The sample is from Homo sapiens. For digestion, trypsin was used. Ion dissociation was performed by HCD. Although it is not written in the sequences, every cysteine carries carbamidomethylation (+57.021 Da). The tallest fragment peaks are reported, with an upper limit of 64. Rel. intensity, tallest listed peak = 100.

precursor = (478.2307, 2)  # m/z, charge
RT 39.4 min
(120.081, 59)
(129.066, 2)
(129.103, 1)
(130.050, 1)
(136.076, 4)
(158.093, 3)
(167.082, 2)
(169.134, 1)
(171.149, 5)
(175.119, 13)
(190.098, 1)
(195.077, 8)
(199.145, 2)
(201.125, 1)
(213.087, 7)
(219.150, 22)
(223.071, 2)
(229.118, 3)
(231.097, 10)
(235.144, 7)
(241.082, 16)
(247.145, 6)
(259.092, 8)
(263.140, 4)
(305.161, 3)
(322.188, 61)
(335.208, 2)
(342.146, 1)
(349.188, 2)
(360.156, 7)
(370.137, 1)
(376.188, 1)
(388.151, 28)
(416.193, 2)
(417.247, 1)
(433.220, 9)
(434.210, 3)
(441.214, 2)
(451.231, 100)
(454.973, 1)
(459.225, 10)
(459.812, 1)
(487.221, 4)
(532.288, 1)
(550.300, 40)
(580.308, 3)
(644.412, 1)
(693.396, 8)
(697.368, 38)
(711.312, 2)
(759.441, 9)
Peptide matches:
- EQ[Deamidated]FVEFR	almost certain, 99%
Modifications: deamidation on Q2; Bond coverage: 5 of 6; Protein: Calumenin (CALU, O43852)
Peak identities: y1 175.119 | y2 322.188 | y3 451.231 | y4 550.300 | y5 697.368 | y5^2+ 349.188 | b2 259.092 | y1-NH3 158.093 | y2-NH3 305.161 | y3-H2O 433.220 | y4-H2O 532.288 | b2-H2O 241.082 | b3-H2O 388.151 | b4-H2O 487.221 | a2 231.097 | internal VE-CO 201.125 | internal FV-CO 219.150 | internal VE 229.118 | internal FV 247.145 | internal Q[Deamidated]FV 376.188 | immonium F 120.081